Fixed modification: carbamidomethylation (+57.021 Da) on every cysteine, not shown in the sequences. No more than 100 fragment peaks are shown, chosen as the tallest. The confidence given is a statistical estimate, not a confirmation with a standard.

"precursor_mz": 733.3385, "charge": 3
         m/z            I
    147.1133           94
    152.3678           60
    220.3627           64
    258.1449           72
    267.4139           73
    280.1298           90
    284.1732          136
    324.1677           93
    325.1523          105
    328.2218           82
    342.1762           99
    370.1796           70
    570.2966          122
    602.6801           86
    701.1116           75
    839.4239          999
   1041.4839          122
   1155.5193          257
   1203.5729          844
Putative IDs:
* QNVVEDMNLNSDPETVEHK: 90%
Modified residues: none; Molecular formula: C90H144N26O36S; Monoisotopic mass: 2196.9957 Da; Mass error: -0.9 ppm; Cleavages seen: 7 of 18; Protein: G patch domain-containing protein 4 (LOC113504118, A0A7E5WNW7); Taxon: Trichoplusia ni; Order not fixed by the main ion series: Q1-V3, V4-E5, D6-L9, S11-D12, P13-E17
Fragment ions:
839.4239,y7
1155.5193,y10
284.1732,y2
570.2966,b5
1041.4839,y9
325.1523,b3-17
342.1762,b3
147.1133,y1
324.1677,b3-18

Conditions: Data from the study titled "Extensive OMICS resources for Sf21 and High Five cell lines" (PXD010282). Species in the dataset: Spodoptera frugiperda and Trichoplusia ni. The sample: strain: High Five; material: cells; extract: tryptic peptides, high pH reversed-phase prefractionated; method: MaxQuant Andromeda peak list, HCD FTMS. The peptides come from proteins digested with trypsin. Fragment m/z values are singly charged equivalents where a charge could be assigned, and as recorded otherwise.